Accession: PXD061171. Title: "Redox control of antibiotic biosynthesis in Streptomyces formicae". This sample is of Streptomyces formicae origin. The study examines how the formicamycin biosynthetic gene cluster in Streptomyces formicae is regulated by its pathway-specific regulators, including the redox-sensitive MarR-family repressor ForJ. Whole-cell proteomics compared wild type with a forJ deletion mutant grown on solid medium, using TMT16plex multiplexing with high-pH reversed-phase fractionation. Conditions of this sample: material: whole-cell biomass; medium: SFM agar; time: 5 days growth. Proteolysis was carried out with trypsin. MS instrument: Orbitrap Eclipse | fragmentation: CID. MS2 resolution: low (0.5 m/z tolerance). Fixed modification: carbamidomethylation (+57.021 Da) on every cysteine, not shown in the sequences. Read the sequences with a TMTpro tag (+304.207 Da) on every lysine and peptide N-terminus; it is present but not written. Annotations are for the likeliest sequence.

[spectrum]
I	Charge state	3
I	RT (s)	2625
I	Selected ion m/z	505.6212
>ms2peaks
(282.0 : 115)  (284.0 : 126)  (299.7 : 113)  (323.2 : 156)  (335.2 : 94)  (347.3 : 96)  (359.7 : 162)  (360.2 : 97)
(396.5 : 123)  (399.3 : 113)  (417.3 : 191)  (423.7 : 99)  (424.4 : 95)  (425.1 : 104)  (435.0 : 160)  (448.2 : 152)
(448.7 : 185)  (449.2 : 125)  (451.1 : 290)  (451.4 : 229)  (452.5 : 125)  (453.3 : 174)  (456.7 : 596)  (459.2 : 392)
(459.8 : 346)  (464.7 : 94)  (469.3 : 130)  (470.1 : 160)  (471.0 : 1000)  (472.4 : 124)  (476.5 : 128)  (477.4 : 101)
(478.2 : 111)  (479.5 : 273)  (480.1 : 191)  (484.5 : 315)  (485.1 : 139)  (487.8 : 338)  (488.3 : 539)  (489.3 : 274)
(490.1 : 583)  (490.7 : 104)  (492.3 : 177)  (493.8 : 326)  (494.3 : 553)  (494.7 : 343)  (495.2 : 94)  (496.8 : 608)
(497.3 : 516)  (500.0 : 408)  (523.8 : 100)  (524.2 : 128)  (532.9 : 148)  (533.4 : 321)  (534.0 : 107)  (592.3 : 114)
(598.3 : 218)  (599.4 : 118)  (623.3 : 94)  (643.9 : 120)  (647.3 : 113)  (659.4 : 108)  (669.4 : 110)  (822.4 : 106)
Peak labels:
- 359.7: b4^2
- 399.3: y4^2
- 423.7: b5^2
- 435.0: y5^2
- 451.4: y1
- 459.2: b6^2
- 532.9: b7^2
- 598.3: y2
- 647.3: b3
- 669.4: y3
Hits: {"DVQAQAM(ox)K": "90%"}
Chemical formula: C52[13C]14H113N13[15N]4O20S
Calculated monoisotopic mass: 1513.8420 Da
Matched intensity: 12%
Cleavages seen: 5 of 7
Protein: Helicase-like (KY5_6034, A0A291QHH6)
Measured neutral mass: 1513.842 Da
Order not fixed by the main ion series: D1-Q3